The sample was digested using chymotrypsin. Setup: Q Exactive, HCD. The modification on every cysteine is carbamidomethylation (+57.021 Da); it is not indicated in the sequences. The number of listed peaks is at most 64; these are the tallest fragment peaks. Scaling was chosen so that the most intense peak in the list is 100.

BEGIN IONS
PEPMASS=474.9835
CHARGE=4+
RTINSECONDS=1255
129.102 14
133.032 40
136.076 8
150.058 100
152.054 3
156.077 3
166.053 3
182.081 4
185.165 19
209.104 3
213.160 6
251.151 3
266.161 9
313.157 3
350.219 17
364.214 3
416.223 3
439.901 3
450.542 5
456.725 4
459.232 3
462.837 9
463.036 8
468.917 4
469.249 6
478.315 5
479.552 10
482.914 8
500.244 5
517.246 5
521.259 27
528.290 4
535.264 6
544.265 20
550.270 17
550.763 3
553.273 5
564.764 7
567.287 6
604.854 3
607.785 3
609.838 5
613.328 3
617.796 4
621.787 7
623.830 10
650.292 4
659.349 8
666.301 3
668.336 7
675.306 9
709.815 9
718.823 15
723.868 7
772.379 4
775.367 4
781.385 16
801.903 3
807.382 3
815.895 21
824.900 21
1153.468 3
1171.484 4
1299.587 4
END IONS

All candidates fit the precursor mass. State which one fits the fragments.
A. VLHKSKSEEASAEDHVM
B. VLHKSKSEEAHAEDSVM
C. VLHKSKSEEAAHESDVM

VLHKSKSEEAHAEDSVM, labeled B. Matched b and y ions by option: 6 for A, 14 for B and 10 for C.

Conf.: 99%
Assigned peaks: 150.058 is y1, 185.165 is a2, 209.104 is internal AH, 213.160 is b2, 251.151 is internal LH, 266.161 is internal HK, 350.219 is b3, 416.223 is b11+++, 439.901 is b12+++, 478.315 is b4, 482.914 is b13+++, 521.259 is b14+++, 550.270 is b15+++, 623.830 is b11++, 659.349 is b12++, 723.868 is b13++, 772.379 is b14-H2O++, 781.385 is b14++, 815.895 is b15-H2O++, 824.900 is b15++